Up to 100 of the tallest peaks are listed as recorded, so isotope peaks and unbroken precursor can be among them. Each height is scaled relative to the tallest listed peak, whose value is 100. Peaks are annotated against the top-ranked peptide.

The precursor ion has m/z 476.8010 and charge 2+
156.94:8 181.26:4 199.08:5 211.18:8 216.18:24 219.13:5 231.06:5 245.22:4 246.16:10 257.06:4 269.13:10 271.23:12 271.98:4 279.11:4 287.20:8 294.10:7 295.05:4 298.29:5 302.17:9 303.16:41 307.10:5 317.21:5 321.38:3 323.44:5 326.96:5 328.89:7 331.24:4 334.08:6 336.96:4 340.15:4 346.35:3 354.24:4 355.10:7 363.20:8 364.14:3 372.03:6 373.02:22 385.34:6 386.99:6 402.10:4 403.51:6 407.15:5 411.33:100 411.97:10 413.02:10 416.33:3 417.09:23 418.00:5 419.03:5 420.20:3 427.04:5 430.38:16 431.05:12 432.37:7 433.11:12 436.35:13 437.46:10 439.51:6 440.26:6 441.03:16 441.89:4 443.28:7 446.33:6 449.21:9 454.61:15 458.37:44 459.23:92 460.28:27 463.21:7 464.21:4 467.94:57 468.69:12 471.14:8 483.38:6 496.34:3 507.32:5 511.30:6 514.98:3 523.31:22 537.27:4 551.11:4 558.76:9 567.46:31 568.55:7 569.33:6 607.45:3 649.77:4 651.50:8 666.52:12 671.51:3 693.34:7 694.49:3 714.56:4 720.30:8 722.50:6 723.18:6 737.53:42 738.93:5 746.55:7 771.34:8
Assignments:
302.17  y3
430.38  y4
567.46  y5
666.52  y6
737.53  y7
216.18  b2
287.20  b3
523.31  b5
651.50  b6
722.50  b7
411.33  b8 2+
199.08  b2-NH3
269.13  b3-H2O
467.94  parent-H2O 2+
568.55  y5 isotope
Potential peptides:
  SKAVHKAVL (99%)
Chemical formula: C43H77N13O11 | Calculated mass: 951.5866 Da | Mass error: +0.9 ppm | Intensity explained: 33% | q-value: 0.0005 | From protein: Alpha-1-antitrypsin (SERPINA1, P01009) | Location: 354-362 | Organism: Homo sapiens | Residues whose order the peaks leave open: S1-K2

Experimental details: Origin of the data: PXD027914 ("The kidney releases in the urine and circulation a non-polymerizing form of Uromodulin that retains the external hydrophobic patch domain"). Organism(s): Homo sapiens. Sample conditions: method: Orbitrap Fusion Lumos, chymotrypsin digest, CID. The proteins underwent chymotrypsin digestion. Dissociation method: CID. Fragment m/z values are accurate only to about 0.5.